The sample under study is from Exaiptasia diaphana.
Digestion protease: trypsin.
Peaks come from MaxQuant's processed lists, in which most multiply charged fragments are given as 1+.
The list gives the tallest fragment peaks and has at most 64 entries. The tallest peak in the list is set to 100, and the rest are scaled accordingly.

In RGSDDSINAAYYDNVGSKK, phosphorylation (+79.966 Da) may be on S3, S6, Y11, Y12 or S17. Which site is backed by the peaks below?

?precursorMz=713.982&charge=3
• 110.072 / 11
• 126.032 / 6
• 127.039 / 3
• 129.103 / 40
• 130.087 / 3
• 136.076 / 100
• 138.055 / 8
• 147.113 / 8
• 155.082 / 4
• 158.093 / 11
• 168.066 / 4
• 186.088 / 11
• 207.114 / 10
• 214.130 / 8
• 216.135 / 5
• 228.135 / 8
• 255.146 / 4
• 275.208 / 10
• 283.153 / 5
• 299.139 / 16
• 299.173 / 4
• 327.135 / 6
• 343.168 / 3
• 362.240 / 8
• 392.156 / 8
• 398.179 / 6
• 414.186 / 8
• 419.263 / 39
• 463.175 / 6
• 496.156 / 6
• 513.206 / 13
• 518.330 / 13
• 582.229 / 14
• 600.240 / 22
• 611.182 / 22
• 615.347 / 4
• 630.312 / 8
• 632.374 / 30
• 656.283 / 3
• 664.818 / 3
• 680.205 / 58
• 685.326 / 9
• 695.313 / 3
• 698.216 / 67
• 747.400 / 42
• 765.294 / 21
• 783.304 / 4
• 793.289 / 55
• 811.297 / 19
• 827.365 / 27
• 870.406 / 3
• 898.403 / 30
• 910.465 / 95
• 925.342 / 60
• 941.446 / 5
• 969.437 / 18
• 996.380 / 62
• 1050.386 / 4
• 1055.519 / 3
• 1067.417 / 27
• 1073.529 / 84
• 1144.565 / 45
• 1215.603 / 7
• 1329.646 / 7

S3 carries the modification: RGS[Phospho]DDSINAAYYDNVGSKK. A modification at S3 accounts for b4 at 496.156 and b5 at 611.182, whereas one at S6 does not. Ion(s) b6 at 698.216, b9 at 996.380 and y9 at 1073.529: match for S3, no match for Y11. Putting the modification on S3 matches b6 at 698.216, y8 at 910.465 and y9 at 1073.529; putting it on Y12 does not.

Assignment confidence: 99%
Interpreted peaks:
- y1, 147.113
- y2, 275.208
- y3, 362.240
- y4, 419.263
- y5, 518.330
- y6, 632.374
- y7, 747.400
- y8, 910.465
- y9, 1073.529
- y10, 1144.565
- y11, 1215.603
- y12, 1329.646
- b2, 214.130
- b4, 496.156
- b5, 611.182
- b6, 698.216
- b7, 811.297
- b8, 925.342
- b8²⁺, 463.175
- b9, 996.380
- b10, 1067.417
- y1-H2O, 129.103
- y1-NH3, 130.087
- y6-NH3, 615.347
- y9-H2O, 1055.519
- b3-H3PO4, 283.153
- b4-H3PO4, 398.179
- b5-H3PO4, 513.206
- b6-H3PO4, 600.240
- b6-H2O, 680.205
- b7-H2O, 793.289
- b8-H3PO4, 827.365
- b8-H3PO4²⁺, 414.186
- b9-H3PO4, 898.403
- b10-H3PO4, 969.437
- b10-NH3, 1050.386
- a7, 783.304
- internal NA-CO, 158.093
- internal NA, 186.088
- internal SK, 216.135
- internal IN, 228.135
- internal YY-CO, 299.139
- internal INA, 299.173
- internal YY, 327.135
- imm. Y, 136.076